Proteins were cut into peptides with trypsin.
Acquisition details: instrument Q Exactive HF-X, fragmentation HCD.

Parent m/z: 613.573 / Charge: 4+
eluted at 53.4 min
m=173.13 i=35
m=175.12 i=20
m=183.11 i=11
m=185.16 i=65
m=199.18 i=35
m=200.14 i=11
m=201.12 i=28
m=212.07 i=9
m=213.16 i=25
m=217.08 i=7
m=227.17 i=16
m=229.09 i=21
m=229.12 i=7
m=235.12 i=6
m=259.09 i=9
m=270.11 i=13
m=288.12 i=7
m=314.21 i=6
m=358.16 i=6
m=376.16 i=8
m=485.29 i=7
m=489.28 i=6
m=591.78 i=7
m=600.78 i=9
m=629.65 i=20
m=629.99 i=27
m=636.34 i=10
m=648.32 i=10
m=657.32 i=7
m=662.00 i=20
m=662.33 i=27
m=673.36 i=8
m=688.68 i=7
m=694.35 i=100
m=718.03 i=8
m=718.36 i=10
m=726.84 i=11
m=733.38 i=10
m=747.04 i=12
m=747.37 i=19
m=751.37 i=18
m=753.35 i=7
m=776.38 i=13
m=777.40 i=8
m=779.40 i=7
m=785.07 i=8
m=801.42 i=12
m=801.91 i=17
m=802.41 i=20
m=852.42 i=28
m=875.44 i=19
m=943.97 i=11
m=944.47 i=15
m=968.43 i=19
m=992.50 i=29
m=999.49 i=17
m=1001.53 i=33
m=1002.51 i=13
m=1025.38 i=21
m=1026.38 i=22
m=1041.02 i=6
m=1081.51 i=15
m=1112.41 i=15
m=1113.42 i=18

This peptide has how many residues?
It contains 21 residues.

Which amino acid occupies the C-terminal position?
Arginine (R).

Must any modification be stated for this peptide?
The answer is no.

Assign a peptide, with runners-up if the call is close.
* VLSAPPHFHFGQTNRTPEFLR 99%

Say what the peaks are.
175.12 = y1 | 733.38 = y12++ | 801.91 = y13++ | 875.44 = y14++ | 943.97 = y15++ | 629.65 = y15+++ | 992.50 = y16++ | 662.00 = y16+++ | 1041.02 = y17++ | 694.35 = y17+++ | 718.03 = y18+++ | 747.04 = y19+++ | 213.16 = b2 | 629.99 = b17+++ | 185.16 = a2 | 662.33 = y16+++ 13C | 747.37 = y19+++ 13C | 802.41 = y13++ 13C | 944.47 = y15++ 13C

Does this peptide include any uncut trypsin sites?
The count is 1, after R15.